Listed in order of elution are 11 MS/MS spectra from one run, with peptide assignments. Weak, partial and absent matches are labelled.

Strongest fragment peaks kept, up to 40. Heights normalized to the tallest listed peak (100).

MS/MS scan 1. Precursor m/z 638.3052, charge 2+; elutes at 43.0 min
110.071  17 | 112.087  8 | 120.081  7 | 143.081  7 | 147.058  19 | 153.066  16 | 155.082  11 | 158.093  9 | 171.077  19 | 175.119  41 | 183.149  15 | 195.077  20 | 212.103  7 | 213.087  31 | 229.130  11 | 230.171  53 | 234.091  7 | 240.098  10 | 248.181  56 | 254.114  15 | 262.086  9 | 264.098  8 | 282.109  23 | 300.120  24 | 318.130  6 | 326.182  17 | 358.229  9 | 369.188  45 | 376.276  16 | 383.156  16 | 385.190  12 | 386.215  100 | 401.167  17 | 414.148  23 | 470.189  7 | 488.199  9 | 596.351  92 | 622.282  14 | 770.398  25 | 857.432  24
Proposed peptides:
* [+42.0106]-STSTSC[+71.0371]PIPGGR, probable
Matched peaks:
110.071  17 [?] | 112.087  8 [imm R-NH3] | 120.081  7 [?] | 143.081  7 [?] | 147.058  19 [?] | 153.066  16 [?] | 155.082  11 [internal PG] | 158.093  9 [y1-NH3] | 171.077  19 [?] | 175.119  41 [y1] | 183.149  15 [?] | 195.077  20 [?] | 212.103  7 [internal PGG] | 213.087  31 [b2-H2O] | 229.130  11 [?] | 230.171  53 [?] | 234.091  7 [internal SC[+71.0371]-CO] | 240.098  10 [?] | 248.181  56 [?] | 254.114  15 [?] | 262.086  9 [internal SC[+71.0371]] | 264.098  8 [?] | 282.109  23 [?] | 300.120  24 [b3-H2O] | 318.130  6 [b3] | 326.182  17 [?] | 358.229  9 [?] | 369.188  45 [y4-NH3] | 376.276  16 [?] | 383.156  16 [?] | 385.190  12 [internal C[+71.0371]PI] | 386.215  100 [y4] | 401.167  17 [b4-H2O] | 414.148  23 [?] | 470.189  7 [?] | 488.199  9 [b5-H2O] | 596.351  92 [y6] | 622.282  14 [?] | 770.398  25 [y7] | 857.432  24 [y8]

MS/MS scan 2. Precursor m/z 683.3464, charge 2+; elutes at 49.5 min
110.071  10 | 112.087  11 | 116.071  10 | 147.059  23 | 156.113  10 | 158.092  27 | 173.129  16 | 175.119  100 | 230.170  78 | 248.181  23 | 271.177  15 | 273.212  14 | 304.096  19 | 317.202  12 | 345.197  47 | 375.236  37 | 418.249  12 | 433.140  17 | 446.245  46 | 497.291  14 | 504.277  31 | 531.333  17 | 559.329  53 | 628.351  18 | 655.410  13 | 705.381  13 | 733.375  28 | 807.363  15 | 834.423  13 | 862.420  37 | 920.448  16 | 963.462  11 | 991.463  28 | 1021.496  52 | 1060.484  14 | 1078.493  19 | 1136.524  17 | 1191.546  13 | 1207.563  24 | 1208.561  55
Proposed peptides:
* [+229.1629]-DTIC[+71.0371]EESLR, probable
Matched peaks:
110.071  10 [?] | 112.087  11 [imm R-NH3] | 116.071  10 [?] | 147.059  23 [?] | 156.113  10 [?] | 158.092  27 [y1-NH3] | 173.129  16 [?] | 175.119  100 [y1] | 230.170  78 [tag ion] | 248.181  23 [?] | 271.177  15 [y2-NH3] | 273.212  14 [?] | 304.096  19 [internal C[+71.0371]E] | 317.202  12 [a1] | 345.197  47 [b1] | 375.236  37 [y3] | 418.249  12 [a2] | 433.140  17 [internal C[+71.0371]EE] | 446.245  46 [b2] | 497.291  14 [?] | 504.277  31 [y4] | 531.333  17 [a3] | 559.329  53 [b3] | 628.351  18 [?] | 655.410  13 [?] | 705.381  13 [a4] | 733.375  28 [b4] | 807.363  15 [y6] | 834.423  13 [a5] | 862.420  37 [b5] | 920.448  16 [y7] | 963.462  11 [a6] | 991.463  28 [b6] | 1021.496  52 [y8] | 1060.484  14 [b7-H2O] | 1078.493  19 [b7] | 1136.524  17 [?] | 1191.546  13 [?] | 1207.563  24 [?] | 1208.561  55 [?]

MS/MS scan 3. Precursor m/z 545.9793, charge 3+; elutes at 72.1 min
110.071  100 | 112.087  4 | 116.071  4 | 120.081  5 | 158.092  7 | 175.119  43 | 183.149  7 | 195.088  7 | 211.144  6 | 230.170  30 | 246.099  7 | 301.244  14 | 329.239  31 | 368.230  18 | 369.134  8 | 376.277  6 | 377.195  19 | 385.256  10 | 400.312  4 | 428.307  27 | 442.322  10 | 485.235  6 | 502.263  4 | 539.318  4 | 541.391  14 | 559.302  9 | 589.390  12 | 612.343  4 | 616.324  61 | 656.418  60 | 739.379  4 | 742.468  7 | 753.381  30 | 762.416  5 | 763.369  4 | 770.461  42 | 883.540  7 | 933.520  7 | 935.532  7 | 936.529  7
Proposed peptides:
* [+229.1629]-VVLDNIHGC[+71.0371]PLR, probable
Matched peaks:
110.071  100 [imm H] | 112.087  4 [imm R-NH3] | 116.071  4 [?] | 120.081  5 [?] | 158.092  7 [y1-NH3] | 175.119  43 [y1] | 183.149  7 [internal PL-CO] | 195.088  7 [internal HG] | 211.144  6 [internal PL] | 230.170  30 [tag ion] | 246.099  7 [?] | 301.244  14 [a1] | 329.239  31 [b1] | 368.230  18 [y3-NH3] | 369.134  8 [internal HGC[+71.0371]] | 376.277  6 [?] | 377.195  19 [y6^2] | 385.256  10 [y3] | 400.312  4 [a2] | 428.307  27 [b2] | 442.322  10 [?] | 485.235  6 [?] | 502.263  4 [?] | 539.318  4 [b8^2] | 541.391  14 [b3] | 559.302  9 [y4] | 589.390  12 [?] | 612.343  4 [?] | 616.324  61 [y5] | 656.418  60 [b4] | 739.379  4 [?] | 742.468  7 [a5] | 753.381  30 [y6] | 762.416  5 [?] | 763.369  4 [?] | 770.461  42 [b5] | 883.540  7 [b6] | 933.520  7 [?] | 935.532  7 [?] | 936.529  7 [?]

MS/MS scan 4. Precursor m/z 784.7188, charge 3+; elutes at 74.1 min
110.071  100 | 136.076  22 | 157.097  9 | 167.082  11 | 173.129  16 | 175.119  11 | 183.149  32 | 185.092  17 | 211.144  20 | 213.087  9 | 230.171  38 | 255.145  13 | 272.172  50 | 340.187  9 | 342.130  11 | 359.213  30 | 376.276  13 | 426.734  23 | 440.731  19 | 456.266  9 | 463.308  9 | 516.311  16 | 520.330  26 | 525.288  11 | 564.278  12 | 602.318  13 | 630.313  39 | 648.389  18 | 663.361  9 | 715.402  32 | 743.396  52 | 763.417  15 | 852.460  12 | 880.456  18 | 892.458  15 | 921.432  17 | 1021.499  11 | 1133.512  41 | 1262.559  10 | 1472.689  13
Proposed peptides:
* [+229.1629]-EPC[+71.0371]LHPLEPDEVEYEPR, probable
Matched peaks:
110.071  100 [imm H] | 136.076  22 [imm Y] | 157.097  9 [?] | 167.082  11 [?] | 173.129  16 [?] | 175.119  11 [y1] | 183.149  32 [internal PL-CO] | 185.092  17 [internal PD-CO] | 211.144  20 [internal PL] | 213.087  9 [internal PD] | 230.171  38 [tag ion] | 255.145  13 [y2-NH3] | 272.172  50 [y2] | 340.187  9 [internal PLE] | 342.130  11 [internal EPD] | 359.213  30 [b1] | 376.276  13 [?] | 426.734  23 [?] | 440.731  19 [b5^2] | 456.266  9 [b2] | 463.308  9 [?] | 516.311  16 [?] | 520.330  26 [?] | 525.288  11 [?] | 564.278  12 [y4] | 602.318  13 [a3] | 630.313  39 [b3] | 648.389  18 [?] | 663.361  9 [?] | 715.402  32 [a4] | 743.396  52 [b4] | 763.417  15 [?] | 852.460  12 [a5] | 880.456  18 [b5] | 892.458  15 [?] | 921.432  17 [y7] | 1021.499  11 [?] | 1133.512  41 [y9] | 1262.559  10 [y10] | 1472.689  13 [y12]

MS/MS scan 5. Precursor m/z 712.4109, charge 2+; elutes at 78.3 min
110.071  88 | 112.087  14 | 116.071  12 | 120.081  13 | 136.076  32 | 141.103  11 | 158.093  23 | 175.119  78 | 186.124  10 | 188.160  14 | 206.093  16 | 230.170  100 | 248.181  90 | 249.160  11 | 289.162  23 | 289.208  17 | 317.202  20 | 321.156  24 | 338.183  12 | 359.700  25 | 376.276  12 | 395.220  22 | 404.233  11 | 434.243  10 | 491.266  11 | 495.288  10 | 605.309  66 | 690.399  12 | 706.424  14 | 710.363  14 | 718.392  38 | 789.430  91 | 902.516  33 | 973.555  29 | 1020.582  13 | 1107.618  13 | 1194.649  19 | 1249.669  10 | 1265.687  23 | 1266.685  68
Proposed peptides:
* (tmt)-SSSNLALALYR, confident
Mods: a TMT 6/10/11-plex tag on the N-terminus | Order not shown by the fragments: none
Matched peaks:
110.071  88 [?] | 112.087  14 [imm R-NH3] | 116.071  12 [?] | 120.081  13 [?] | 136.076  32 [imm Y] | 141.103  11 [?] | 158.093  23 [y1-NH3] | 175.119  78 [y1] | 186.124  10 [?] | 188.160  14 [?] | 206.093  16 [?] | 230.170  100 [tag ion] | 248.181  90 [?] | 249.160  11 [?] | 289.162  23 [?] | 289.208  17 [a1] | 317.202  20 [b1] | 321.156  24 [y2-NH3] | 338.183  12 [y2] | 359.700  25 [?] | 376.276  12 [?] | 395.220  22 [?] | 404.233  11 [b2] | 434.243  10 [y3-NH3] | 491.266  11 [b3] | 495.288  10 [?] | 605.309  66 [b4] | 690.399  12 [a5] | 706.424  14 [y6] | 710.363  14 [?] | 718.392  38 [b5] | 789.430  91 [b6] | 902.516  33 [b7] | 973.555  29 [b8] | 1020.582  13 [y9] | 1107.618  13 [y10] | 1194.649  19 [?] | 1249.669  10 [?] | 1265.687  23 [?] | 1266.685  68 [?]

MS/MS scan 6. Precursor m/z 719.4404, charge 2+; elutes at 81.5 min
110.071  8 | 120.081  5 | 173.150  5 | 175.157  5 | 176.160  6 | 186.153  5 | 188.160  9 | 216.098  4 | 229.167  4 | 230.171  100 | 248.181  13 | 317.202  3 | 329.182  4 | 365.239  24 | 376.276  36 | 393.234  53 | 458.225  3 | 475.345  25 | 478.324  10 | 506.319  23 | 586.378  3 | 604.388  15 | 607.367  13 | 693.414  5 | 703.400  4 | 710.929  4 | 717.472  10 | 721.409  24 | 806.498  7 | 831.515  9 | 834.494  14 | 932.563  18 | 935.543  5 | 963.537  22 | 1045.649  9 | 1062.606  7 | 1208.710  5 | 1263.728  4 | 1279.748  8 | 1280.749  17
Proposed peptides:
* (tmt)-YITNLEVK(tmt), possible
* (tmt)-YLTNLEVK(tmt), possible
The I/L forms fit the peaks equally well.
Matched peaks for the leading candidate:
110.071  8 [?] | 120.081  5 [?] | 173.150  5 [?] | 175.157  5 [?] | 176.160  6 [?] | 186.153  5 [?] | 188.160  9 [?] | 216.098  4 [internal TN] | 229.167  4 [?] | 230.171  100 [tag ion] | 248.181  13 [?] | 317.202  3 [?] | 329.182  4 [internal ITN] | 365.239  24 [a1] | 376.276  36 [y1] | 393.234  53 [b1] | 458.225  3 [internal TNLE] | 475.345  25 [y2] | 478.324  10 [a2] | 506.319  23 [b2] | 586.378  3 [y3-H2O] | 604.388  15 [y3] | 607.367  13 [b3] | 693.414  5 [a4] | 703.400  4 [b4-H2O] | 710.929  4 [p-NH3^2] | 717.472  10 [y4] | 721.409  24 [b4] | 806.498  7 [a5] | 831.515  9 [y5] | 834.494  14 [b5] | 932.563  18 [y6] | 935.543  5 [a6] | 963.537  22 [b6] | 1045.649  9 [y7] | 1062.606  7 [b7] | 1208.710  5 [?] | 1263.728  4 [?] | 1279.748  8 [?] | 1280.749  17 [?]

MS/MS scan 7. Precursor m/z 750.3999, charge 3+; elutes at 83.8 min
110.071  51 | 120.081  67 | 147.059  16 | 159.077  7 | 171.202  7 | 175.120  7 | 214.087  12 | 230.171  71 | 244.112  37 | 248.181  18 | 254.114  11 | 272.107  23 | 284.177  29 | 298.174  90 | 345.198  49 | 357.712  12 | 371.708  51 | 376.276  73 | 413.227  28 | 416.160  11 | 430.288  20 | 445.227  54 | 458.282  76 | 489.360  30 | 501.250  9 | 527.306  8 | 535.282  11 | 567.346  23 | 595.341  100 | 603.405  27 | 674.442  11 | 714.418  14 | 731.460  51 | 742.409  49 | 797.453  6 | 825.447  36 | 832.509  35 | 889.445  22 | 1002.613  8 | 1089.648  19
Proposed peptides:
* [+229.1629]-DIHFM[+15.9949]PC[+71.0371]SGLTGANLK[+229.1629], possible
* [+229.1629]-DIHFM[+15.9949]PC[+71.0371]SGLTGANIK[+229.1629], unlikely
The I/L forms fit the peaks equally well.
Matched peaks for the leading candidate:
110.071  51 [imm H] | 120.081  67 [imm F] | 147.059  16 [?] | 159.077  7 [internal TG] | 171.202  7 [?] | 175.120  7 [?] | 214.087  12 [?] | 230.171  71 [tag ion] | 244.112  37 [internal PC[+71.0371]-CO] | 248.181  18 [?] | 254.114  11 [?] | 272.107  23 [internal PC[+71.0371]] | 284.177  29 [?] | 298.174  90 [b3^2] | 345.198  49 [b1] | 357.712  12 [?] | 371.708  51 [b4^2] | 376.276  73 [y1] | 413.227  28 [?] | 416.160  11 [internal PC[+71.0371]SG] | 430.288  20 [a2] | 445.227  54 [b5^2] | 458.282  76 [b2] | 489.360  30 [y2] | 501.250  9 [?] | 527.306  8 [?] | 535.282  11 [?] | 567.346  23 [a3] | 595.341  100 [b3] | 603.405  27 [y3] | 674.442  11 [y4] | 714.418  14 [a4] | 731.460  51 [y5] | 742.409  49 [b4] | 797.453  6 [?] | 825.447  36 [b5-CH4SO] | 832.509  35 [y6] | 889.445  22 [b5] | 1002.613  8 [y8] | 1089.648  19 [y9]

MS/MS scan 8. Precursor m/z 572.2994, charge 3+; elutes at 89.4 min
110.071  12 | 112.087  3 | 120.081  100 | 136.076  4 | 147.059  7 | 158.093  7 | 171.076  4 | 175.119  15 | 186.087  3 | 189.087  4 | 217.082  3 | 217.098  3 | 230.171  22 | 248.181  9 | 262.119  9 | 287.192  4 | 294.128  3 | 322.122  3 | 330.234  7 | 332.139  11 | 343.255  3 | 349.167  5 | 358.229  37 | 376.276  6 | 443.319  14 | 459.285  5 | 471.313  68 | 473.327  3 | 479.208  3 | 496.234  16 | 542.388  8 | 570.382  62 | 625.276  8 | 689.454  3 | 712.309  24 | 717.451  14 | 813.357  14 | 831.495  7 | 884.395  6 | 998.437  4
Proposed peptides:
* [+229.1629]-GAIVFNATSEFC[+71.0371]R, probable
Matched peaks:
110.071  12 [?] | 112.087  3 [imm R-NH3] | 120.081  100 [imm F] | 136.076  4 [?] | 147.059  7 [?] | 158.093  7 [y1-NH3] | 171.076  4 [internal TS-H2O] | 175.119  15 [y1] | 186.087  3 [internal NA] | 189.087  4 [internal TS] | 217.082  3 [internal SE] | 217.098  3 [?] | 230.171  22 [tag ion] | 248.181  9 [?] | 262.119  9 [internal FN] | 287.192  4 [b1] | 294.128  3 [internal FC[+71.0371]-CO] | 322.122  3 [internal FC[+71.0371]] | 330.234  7 [a2] | 332.139  11 [y2-NH3] | 343.255  3 [?] | 349.167  5 [y2] | 358.229  37 [b2] | 376.276  6 [?] | 443.319  14 [a3] | 459.285  5 [?] | 471.313  68 [b3] | 473.327  3 [?] | 479.208  3 [y3-NH3] | 496.234  16 [y3] | 542.388  8 [a4] | 570.382  62 [b4] | 625.276  8 [y4] | 689.454  3 [a5] | 712.309  24 [y5] | 717.451  14 [b5] | 813.357  14 [y6] | 831.495  7 [b6] | 884.395  6 [y7] | 998.437  4 [y8]

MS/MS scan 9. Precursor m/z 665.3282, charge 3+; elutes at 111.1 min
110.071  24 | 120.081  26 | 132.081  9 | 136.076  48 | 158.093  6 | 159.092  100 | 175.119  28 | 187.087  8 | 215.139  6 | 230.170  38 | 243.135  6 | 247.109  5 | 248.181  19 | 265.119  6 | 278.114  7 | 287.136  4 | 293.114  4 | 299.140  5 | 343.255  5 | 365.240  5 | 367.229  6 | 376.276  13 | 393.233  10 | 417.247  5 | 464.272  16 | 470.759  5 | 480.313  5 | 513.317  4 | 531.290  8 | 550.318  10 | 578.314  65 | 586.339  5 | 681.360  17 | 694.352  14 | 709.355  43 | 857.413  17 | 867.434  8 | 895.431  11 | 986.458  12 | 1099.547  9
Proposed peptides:
* (tmt)-YANMWLEYYNLER, confident
Mods: a TMT 6/10/11-plex tag on the N-terminus | Order not shown by the fragments: L11-E12
Matched peaks:
110.071  24 [?] | 120.081  26 [?] | 132.081  9 [?] | 136.076  48 [imm Y] | 158.093  6 [y1-NH3] | 159.092  100 [imm W] | 175.119  28 [y1] | 187.087  8 [?] | 215.139  6 [internal LE-CO] | 230.170  38 [tag ion] | 243.135  6 [internal LE] | 247.109  5 [?] | 248.181  19 [?] | 265.119  6 [internal EY-CO] | 278.114  7 [internal YN] | 287.136  4 [y2-NH3] | 293.114  4 [internal EY] | 299.140  5 [?] | 343.255  5 [?] | 365.240  5 [a1] | 367.229  6 [?] | 376.276  13 [?] | 393.233  10 [b1] | 417.247  5 [y3] | 464.272  16 [b2] | 470.759  5 [?] | 480.313  5 [?] | 513.317  4 [?] | 531.290  8 [y4] | 550.318  10 [a3] | 578.314  65 [b3] | 586.339  5 [?] | 681.360  17 [a4] | 694.352  14 [y5] | 709.355  43 [b4] | 857.413  17 [y6] | 867.434  8 [a5] | 895.431  11 [b5] | 986.458  12 [y7] | 1099.547  9 [y8]

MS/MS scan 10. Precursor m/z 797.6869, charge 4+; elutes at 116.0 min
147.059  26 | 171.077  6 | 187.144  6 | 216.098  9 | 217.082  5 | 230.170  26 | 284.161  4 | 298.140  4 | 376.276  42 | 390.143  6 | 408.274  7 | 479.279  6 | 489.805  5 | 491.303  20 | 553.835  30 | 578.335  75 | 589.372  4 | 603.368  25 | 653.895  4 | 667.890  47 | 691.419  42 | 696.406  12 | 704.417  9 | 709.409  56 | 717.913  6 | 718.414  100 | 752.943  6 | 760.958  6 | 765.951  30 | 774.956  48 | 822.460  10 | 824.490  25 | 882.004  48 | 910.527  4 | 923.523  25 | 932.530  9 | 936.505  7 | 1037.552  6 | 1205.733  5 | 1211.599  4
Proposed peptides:
* [+229.1629]-VK[+229.1629]EYQVETIVDTLC[+71.0371]TNMLSDK[+229.1629], probable
Matched peaks:
147.059  26 [?] | 171.077  6 [?] | 187.144  6 [?] | 216.098  9 [internal TN] | 217.082  5 [internal DT] | 230.170  26 [tag ion] | 284.161  4 [?] | 298.140  4 [?] | 376.276  42 [y1] | 390.143  6 [internal C[+71.0371]TN] | 408.274  7 [b3^2] | 479.279  6 [?] | 489.805  5 [b4^2] | 491.303  20 [y2] | 553.835  30 [b5^2] | 578.335  75 [y3] | 589.372  4 [?] | 603.368  25 [b6^2] | 653.895  4 [?] | 667.890  47 [b7^2] | 691.419  42 [y4] | 696.406  12 [?] | 704.417  9 [?] | 709.409  56 [b8-H2O^2] | 717.913  6 [?] | 718.414  100 [b8^2] | 752.943  6 [?] | 760.958  6 [?] | 765.951  30 [b9-H2O^2] | 774.956  48 [b9^2] | 822.460  10 [y5] | 824.490  25 [b10^2] | 882.004  48 [b11^2] | 910.527  4 [?] | 923.523  25 [b12-H2O^2] | 932.530  9 [b12^2] | 936.505  7 [y6] | 1037.552  6 [y7] | 1205.733  5 [b6] | 1211.599  4 [y8]

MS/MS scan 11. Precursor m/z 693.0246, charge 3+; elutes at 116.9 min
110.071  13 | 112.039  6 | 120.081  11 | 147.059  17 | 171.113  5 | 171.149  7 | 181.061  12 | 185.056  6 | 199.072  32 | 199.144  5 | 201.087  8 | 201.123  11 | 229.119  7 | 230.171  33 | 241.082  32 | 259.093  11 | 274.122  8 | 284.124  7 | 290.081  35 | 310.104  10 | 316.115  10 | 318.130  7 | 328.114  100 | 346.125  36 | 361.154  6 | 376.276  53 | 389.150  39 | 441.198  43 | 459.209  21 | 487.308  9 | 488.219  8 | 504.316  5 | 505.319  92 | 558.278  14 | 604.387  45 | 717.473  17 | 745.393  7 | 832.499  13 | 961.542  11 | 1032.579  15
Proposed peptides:
* [+42.0106]-SESLVVC[+71.0371]DVAEDLVEK[+229.1629], probable
Matched peaks:
110.071  13 [?] | 112.039  6 [?] | 120.081  11 [?] | 147.059  17 [?] | 171.113  5 [internal VA] | 171.149  7 [internal VV-CO] | 181.061  12 [?] | 185.056  6 [?] | 199.072  32 [?] | 199.144  5 [internal VV] | 201.087  8 [internal AE] | 201.123  11 [internal SL] | 229.119  7 [internal DL] | 230.171  33 [tag ion] | 241.082  32 [b2-H2O] | 259.093  11 [b2] | 274.122  8 [internal VC[+71.0371]] | 284.124  7 [?] | 290.081  35 [internal C[+71.0371]D] | 310.104  10 [?] | 316.115  10 [internal AED] | 318.130  7 [a3] | 328.114  100 [b3-H2O] | 346.125  36 [b3] | 361.154  6 [?] | 376.276  53 [y1] | 389.150  39 [internal VC[+71.0371]D] | 441.198  43 [b4-H2O] | 459.209  21 [b4] | 487.308  9 [y2-H2O] | 488.219  8 [internal VVC[+71.0371]D] | 504.316  5 [?] | 505.319  92 [y2] | 558.278  14 [b5] | 604.387  45 [y3] | 717.473  17 [y4] | 745.393  7 [?] | 832.499  13 [y5] | 961.542  11 [y6] | 1032.579  15 [y7]

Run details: The sample was taken from Homo sapiens. The study asks how homozygous knockout of HBB in the human erythroid progenitor cell line HUDEP2 leads to up-regulation of HBG1/2 (fetal globin). Wild-type and HBB-knockout cells (three biological replicates each) were compared by ATAC-seq, RNA-seq, TMT-labelled proteomics and TiO2-enriched phosphoproteomics. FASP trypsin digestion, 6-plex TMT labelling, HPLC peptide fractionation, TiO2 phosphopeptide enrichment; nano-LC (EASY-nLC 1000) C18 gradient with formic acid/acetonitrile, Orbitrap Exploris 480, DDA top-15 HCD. The protease here was trypsin. Spectra were acquired by HCD fragmentation.